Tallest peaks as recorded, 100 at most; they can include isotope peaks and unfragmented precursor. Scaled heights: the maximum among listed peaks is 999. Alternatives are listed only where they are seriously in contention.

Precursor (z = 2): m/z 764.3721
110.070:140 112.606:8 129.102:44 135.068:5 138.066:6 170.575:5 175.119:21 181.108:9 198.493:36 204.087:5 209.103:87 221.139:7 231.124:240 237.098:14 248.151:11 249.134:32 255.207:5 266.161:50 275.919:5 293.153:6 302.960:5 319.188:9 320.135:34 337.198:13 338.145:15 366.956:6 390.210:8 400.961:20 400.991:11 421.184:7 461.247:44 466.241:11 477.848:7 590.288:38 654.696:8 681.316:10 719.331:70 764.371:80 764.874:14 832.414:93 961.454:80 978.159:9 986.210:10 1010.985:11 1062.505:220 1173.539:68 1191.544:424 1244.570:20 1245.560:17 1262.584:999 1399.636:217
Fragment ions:
175.119 y1
390.210 y3
461.247 y4
590.288 y5
719.331 y6
832.414 y7
961.454 y8
1062.505 y9
1191.544 y10
1262.584 y11
1399.636 y12
266.161 b2
337.198 b3
466.241 b4
1173.539 y10-H2O
1244.570 y11-H2O
248.151 b2-H2O
249.134 b2-NH3
319.188 b3-H2O
764.371 prec^2
181.108 internal-HA-CO
209.103 internal-HA
320.135 internal-HAE-H2O
338.145 internal-HAE
110.070 imm(H)
764.874 prec^2+i
Proposed peptide: KHAETELEEAQSR
Probability: 99%
Modified residues: none
Molecular formula: C62H102N20O25
Calculated monoisotopic mass: 1526.7325 Da
Precursor error: -1.9 ppm
Explained intensity: 85%
Bond coverage: 11 of 12
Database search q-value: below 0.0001

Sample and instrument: Origin (species): Schistosoma mansoni. Recorded for this sample: material: esophageal fragment of adult worm; time: adult, 45 days after mouse infection. Protease for the digest: trypsin. Instrument: Q Exactive HF.